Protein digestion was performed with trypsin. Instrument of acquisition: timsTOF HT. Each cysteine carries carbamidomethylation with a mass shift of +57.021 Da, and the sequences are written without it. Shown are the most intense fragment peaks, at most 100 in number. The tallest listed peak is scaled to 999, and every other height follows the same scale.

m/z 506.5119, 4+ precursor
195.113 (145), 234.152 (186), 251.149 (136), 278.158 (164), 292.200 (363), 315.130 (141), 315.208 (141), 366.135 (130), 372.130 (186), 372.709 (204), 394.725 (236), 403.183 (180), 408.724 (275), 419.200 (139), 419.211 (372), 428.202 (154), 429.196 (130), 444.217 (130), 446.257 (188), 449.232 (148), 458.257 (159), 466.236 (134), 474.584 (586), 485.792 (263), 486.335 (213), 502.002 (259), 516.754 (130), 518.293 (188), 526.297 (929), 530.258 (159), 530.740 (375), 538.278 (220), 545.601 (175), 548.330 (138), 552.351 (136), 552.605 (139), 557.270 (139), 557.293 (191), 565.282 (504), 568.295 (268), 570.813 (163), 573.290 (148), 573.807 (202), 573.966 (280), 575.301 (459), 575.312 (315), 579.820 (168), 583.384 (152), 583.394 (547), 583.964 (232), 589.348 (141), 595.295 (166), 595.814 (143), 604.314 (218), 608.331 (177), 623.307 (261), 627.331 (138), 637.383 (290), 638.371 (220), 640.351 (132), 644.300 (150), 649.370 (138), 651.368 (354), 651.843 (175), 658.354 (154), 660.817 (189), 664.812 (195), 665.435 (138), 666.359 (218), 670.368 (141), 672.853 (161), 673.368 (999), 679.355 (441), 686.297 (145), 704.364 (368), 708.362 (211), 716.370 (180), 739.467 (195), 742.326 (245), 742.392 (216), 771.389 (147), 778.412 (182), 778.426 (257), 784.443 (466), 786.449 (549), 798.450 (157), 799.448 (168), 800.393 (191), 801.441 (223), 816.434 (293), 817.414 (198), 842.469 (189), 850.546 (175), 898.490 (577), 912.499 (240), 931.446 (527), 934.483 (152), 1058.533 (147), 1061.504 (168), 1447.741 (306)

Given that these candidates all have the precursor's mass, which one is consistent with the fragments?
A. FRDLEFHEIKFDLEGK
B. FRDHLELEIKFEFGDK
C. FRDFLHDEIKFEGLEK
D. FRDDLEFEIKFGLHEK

Pick C, FRDFLHDEIKFEGLEK.

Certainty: very strong
Assigned peaks:
931.45: b7
575.30: y5
679.36: b5
530.74: b8^2
704.36: y6-H2O
573.97: y14^3
502.00: p-H2O^4
538.28: y9-NH3^2
604.31: y10^2
557.29: y5-H2O
446.26: y4
716.37: b11-NH3^2
545.60: b13^3
672.85: y11^2
419.20: b3